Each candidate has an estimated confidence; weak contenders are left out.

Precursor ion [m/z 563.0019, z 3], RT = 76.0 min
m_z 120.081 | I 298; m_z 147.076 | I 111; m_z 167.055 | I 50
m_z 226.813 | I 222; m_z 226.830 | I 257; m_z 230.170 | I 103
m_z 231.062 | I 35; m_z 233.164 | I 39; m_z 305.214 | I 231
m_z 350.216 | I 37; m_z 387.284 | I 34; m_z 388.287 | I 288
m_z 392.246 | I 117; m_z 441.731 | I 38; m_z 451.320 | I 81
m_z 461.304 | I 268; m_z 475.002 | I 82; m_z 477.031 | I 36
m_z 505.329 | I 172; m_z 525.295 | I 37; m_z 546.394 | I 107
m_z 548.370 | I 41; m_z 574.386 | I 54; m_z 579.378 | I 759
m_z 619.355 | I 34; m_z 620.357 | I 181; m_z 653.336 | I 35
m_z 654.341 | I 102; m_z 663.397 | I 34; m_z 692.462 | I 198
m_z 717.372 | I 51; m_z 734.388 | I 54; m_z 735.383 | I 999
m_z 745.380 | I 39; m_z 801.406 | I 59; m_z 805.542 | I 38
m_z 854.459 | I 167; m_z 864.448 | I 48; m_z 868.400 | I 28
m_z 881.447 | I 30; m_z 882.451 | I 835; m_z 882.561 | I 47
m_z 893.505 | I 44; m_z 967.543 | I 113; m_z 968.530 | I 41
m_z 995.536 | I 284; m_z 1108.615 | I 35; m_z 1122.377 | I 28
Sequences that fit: {"[TMTpro]-SLDDFLIK[TMTpro]Q": "firm, 99%"}
Mods: a TMTpro tag on the N-terminus and a TMTpro tag on K8
Chemical formula: C65[13C]14H129N13[15N]4O22
Precursor error: -0.6 ppm
Intensity explained: 68%
Bonds covered: 8 of 8
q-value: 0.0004
Precursor neutral mass: 1685.984 Da
Order taken from the database: none
Ion assignments:
imm(F)	120.081
y1+	147.076
int DD	231.062
cleaved tag	305.214
b1+	392.246
b2+	505.329
int IK[TMTpro]	546.394
y2+	579.378
b3+	620.357
y3+	692.462
b4-H2O+	717.372
b4+	735.383
y4+	805.542
a5+	854.459
b5-H2O+	864.448
b5+	882.451
a6+	967.543
b6+	995.536
b7+	1108.615

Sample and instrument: The peptides come from proteins digested with trypsin. Spectrometer: Orbitrap Fusion Lumos.